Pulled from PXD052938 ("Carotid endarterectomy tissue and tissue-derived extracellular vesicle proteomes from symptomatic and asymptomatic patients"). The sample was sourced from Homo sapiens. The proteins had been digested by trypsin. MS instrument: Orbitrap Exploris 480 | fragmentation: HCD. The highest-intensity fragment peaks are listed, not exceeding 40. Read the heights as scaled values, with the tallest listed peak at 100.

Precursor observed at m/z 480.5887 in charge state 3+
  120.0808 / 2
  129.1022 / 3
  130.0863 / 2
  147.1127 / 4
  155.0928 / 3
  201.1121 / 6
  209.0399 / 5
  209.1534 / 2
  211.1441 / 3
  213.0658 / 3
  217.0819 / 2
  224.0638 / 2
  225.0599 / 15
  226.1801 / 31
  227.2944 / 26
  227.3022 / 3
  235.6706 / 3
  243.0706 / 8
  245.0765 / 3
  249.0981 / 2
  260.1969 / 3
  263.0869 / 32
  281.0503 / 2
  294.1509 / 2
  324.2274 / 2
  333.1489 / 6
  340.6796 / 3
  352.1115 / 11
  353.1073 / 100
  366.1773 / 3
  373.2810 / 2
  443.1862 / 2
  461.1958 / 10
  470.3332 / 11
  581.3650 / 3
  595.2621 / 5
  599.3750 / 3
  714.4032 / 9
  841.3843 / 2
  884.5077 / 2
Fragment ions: 147.1127 -> y1 | 260.1969 -> y2 | 373.2810 -> y3 | 470.3332 -> y4 | 235.6706 -> y4^2 | 599.3750 -> y5 | 714.4032 -> y6 | 884.5077 -> y8 | 366.1773 -> b3 | 841.3843 -> b7 | 129.1022 -> y1-18 | 130.0863 -> y1-17 | 581.3650 -> y5-18 | 595.2621 -> b5-18
ID: VEHW(kyn)GLDEPLLK
Chance of being right: 0.90
Mods: oxidation to kynurenine on W4
Precursor error: -0.9 ppm
Share of listed intensity explained: 16%
Bonds covered: 8 of 11
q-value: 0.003
Measured neutral mass: 1438.744 Da